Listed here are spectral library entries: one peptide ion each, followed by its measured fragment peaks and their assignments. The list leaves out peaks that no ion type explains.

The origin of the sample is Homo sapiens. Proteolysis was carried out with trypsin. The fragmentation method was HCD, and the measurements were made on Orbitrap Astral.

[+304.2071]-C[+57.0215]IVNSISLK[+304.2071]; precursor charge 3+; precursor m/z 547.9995
184.0721: 16 int NS-H2O,
202.0810: 16 int NS,
305.2152: 18 cleaved tag,
451.3192: 53 y1,
465.2427: 65 b1,
541.9972: 9 precursor-H2O+++,
550.3357: 9 a2,
564.4033: 15 y2,
578.3264: 67 b2,
651.4333: 100 y3,
677.3943: 59 b3,
791.4462: 9 b4,
860.4563: 15 b5-H2O
P(correct): 0.99

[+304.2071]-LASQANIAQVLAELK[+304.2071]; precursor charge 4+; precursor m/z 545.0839
186.0863: 7 int AN,
200.1029: 19 int QA,
200.1389: 8 int NI-CO,
201.0873: 8 int AE,
228.1328: 12 int NI,
299.1716: 9 int ANI,
305.2131: 11 cleaved tag,
418.2964: 28 b1,
451.3181: 100 y1,
489.3352: 39 b2,
558.3541: 13 b3-H2O,
564.4041: 36 y2,
576.3659: 19 b3,
675.4390: 7 y3-H2O,
693.4467: 16 y3,
704.4252: 22 b4,
764.4842: 26 y4,
775.4653: 21 b5,
877.5678: 9 y5,
889.5036: 38 b6,
1002.5895: 8 b7,
1073.6282: 13 b8
P(correct): 0.99

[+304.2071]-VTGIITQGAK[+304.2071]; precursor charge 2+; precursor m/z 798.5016
305.2127: 76 cleaved tag,
376.2869: 82 a1,
404.2847: 84 b1,
451.3181: 98 y1,
562.3508: 59 b3,
579.3800: 59 y3,
647.4398: 30 a4,
675.4352: 100 b4,
707.4333: 33 y4,
788.5135: 75 b5,
808.4843: 79 y5,
921.5678: 44 y6,
999.6208: 17 b7-H2O,
1074.6464: 22 b8,
1145.6821: 32 b9,
1192.7357: 65 y9
P(correct): 0.99

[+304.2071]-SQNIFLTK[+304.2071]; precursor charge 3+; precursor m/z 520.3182
120.0805: 58 imm(F),
215.1399: 6 int LT,
305.2140: 13 cleaved tag,
392.2484: 13 b1,
451.3204: 47 y1,
502.2932: 7 b2-H2O,
552.3683: 78 y2,
606.3515: 18 a3,
634.3480: 100 b3,
665.4492: 28 y3,
719.4354: 9 a4,
747.4279: 29 b4,
812.5174: 20 y4
P(correct): 0.99